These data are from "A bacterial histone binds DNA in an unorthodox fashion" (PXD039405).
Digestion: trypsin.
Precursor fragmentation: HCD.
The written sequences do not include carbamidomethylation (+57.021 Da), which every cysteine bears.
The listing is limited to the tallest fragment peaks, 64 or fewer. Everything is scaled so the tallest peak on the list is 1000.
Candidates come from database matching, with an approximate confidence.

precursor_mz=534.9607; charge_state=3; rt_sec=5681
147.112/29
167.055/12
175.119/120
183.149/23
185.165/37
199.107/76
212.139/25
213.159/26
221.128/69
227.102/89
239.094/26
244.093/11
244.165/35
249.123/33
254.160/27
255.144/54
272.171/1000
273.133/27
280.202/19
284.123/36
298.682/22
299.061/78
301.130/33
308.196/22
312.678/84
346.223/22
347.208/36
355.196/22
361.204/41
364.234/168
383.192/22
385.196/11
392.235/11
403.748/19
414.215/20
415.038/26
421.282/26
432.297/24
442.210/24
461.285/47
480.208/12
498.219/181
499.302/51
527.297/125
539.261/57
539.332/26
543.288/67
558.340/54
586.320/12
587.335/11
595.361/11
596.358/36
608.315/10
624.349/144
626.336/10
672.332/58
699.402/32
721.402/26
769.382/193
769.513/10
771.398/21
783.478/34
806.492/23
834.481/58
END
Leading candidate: LLHYPPIPEGVDPR
Est. probability: 99%
Monoisotopic mass: 1601.8566 Da; Mass error: +2.3 ppm; Residues whose order the peaks leave open: L1-H3, G10-D12
What each peak is: 175.12 y1 | 199.11 int. PE-CO | 227.10 int. PE | 254.16 y2-H2O | 255.14 y2-NH3 | 272.17 y2 | 273.13 int. HY-CO | 284.12 int. PEG | 301.13 int. HY | 308.20 int. PPI | 312.68 b5 2+ | 346.22 b3-H2O | 361.20 b6 2+ | 364.23 b3 | 383.19 int. PEGV | 385.20 y7 2+ | 414.22 int. LHY | 498.22 int. PEGVD | 499.30 a4 | 527.30 b4 | 543.29 y5 | 596.36 a5 | 624.35 b5 | 672.33 y6 | 721.40 b6 | 769.38 y7 | 806.49 a7 | 834.48 b7